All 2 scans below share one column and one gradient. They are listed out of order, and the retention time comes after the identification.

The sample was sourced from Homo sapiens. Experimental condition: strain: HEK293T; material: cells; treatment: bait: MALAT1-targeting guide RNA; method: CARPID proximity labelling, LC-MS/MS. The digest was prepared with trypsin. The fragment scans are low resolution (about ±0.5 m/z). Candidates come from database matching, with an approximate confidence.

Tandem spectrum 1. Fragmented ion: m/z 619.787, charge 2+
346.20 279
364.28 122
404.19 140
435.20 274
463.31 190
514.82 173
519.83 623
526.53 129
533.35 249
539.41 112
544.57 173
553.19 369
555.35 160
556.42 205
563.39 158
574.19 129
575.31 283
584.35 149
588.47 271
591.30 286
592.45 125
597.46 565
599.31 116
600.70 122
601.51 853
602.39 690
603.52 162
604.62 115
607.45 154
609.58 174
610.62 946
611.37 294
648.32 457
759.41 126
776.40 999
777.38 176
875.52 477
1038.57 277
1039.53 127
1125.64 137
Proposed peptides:
1) ISYVQDENRD	0.99
Fragment assignments:
776.40 → y6+
610.62 → parent-H2O++
519.83 → y8++
875.52 → y7+
648.32 → y5+
591.30 → b5+
346.20 → b3-H2O+
1038.57 → y8+
533.35 → y4+
463.31 → b4+
777.38 → y6+ isotope
563.39 → y9++ or a5+
404.19 → y3+
1125.64 → y9+
1039.53 → y8+ isotope
759.41 → y6-NH3+
592.45 → b5+ isotope
364.28 → b3+
tR = 18.0 min

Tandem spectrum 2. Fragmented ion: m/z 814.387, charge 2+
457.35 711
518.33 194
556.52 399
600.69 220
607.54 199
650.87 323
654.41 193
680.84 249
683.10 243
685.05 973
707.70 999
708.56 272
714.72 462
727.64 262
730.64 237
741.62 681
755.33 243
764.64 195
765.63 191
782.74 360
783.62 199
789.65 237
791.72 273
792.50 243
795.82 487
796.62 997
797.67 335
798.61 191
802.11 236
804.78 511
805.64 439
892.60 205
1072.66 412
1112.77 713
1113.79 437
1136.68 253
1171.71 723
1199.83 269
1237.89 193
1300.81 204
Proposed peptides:
1) PAVSHDEHTHQEIK	0.90
Fragment assignments:
685.05 → b12++
741.62 → b13++
556.52 → b10++
1136.68 → y9+
680.84 → y11++
755.33 → y6+
730.64 → y12++
892.60 → y7+
654.41 → y5+
tR = 37.1 min